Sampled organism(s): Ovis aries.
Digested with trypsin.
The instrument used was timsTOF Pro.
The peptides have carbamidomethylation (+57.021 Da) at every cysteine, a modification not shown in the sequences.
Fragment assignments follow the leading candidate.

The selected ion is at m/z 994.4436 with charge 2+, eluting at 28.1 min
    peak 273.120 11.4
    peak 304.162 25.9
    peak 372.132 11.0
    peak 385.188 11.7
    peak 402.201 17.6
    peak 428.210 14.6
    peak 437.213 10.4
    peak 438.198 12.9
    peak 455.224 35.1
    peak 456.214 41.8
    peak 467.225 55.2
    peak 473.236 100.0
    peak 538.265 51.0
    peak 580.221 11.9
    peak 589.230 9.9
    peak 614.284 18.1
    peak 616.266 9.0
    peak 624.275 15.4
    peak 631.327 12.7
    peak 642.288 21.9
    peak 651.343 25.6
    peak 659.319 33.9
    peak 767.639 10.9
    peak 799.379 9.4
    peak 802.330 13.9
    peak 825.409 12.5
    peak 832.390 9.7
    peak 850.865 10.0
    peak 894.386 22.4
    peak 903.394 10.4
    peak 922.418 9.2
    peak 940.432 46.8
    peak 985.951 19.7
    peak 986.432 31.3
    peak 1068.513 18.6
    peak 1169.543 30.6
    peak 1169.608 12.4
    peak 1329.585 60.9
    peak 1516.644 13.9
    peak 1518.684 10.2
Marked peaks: 273.120 [SNA internal], 304.162 [y2], 402.201 [b4], 455.224 [b5-H2O], 456.214 [b5-NH3], 467.225 [y3], 473.236 [b5], 538.265 [y4], 642.288 [b6-NH3], 651.343 [y5], 659.319 [b6], 802.330 [b7-NH3], 825.409 [y7], 850.865 [y14^2+], 894.386 [y15^2+], 922.418 [y8-H2O], 940.432 [y8], 1068.513 [y9], 1169.543 [y10], 1329.585 [y11]
Call: SLSNAWCTQDSSLAYER
Match confidence: 99%
Monoisotopic mass: 1986.8742 Da
Explained intensity: 71%
Protein match: Bcl-2-like protein 15 (JEQ12_000694, A0A6P3DYR4)
Residues: 94-110
Organism: Ovis aries